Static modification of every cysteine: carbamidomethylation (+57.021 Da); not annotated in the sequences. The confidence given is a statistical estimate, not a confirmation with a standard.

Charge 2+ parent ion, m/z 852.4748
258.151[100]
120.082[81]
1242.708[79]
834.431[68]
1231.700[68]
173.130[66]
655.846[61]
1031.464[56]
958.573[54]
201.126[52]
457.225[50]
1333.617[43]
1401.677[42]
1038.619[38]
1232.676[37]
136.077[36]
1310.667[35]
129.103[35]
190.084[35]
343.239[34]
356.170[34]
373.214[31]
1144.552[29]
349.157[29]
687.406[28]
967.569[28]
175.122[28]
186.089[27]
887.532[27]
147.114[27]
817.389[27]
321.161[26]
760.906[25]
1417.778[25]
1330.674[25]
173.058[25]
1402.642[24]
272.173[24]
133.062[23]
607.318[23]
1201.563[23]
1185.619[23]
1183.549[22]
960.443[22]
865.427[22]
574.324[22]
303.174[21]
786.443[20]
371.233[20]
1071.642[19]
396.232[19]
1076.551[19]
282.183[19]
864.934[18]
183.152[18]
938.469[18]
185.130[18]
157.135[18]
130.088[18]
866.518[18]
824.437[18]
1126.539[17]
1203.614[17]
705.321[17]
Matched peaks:
y1+ +R: 175.12
y3+ +GA: 303.17
y6+ +GIT: 574.32
y7+ +I: 687.41
y9+ +TV: 887.53
y10+ +A: 958.57
y11+ +I: 1071.64
y12+ +C: 1231.70
y14+ +SV: 1417.78
b2+ +NA: 186.09
b8+: 817.39
y16-H2O++: 786.44
Call: NATSVCIATVIGITGAR
Probability correct: 99%
Modifications: only the fixed ones
Formula: C71H126N22O24S
Calculated mass: 1702.9036 Da
Protein: Sex comb on midleg-like protein 2 (SCML2, Q9UQR0)
Residues: 76-92
Organism: Homo sapiens

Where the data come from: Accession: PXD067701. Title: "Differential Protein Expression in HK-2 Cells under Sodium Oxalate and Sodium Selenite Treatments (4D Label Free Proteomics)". The sample derives from Homo sapiens. Conditions of this sample: strain: HK-2; material: cells. Proteins were digested with trypsin. Instrument: Q Exactive, HCD.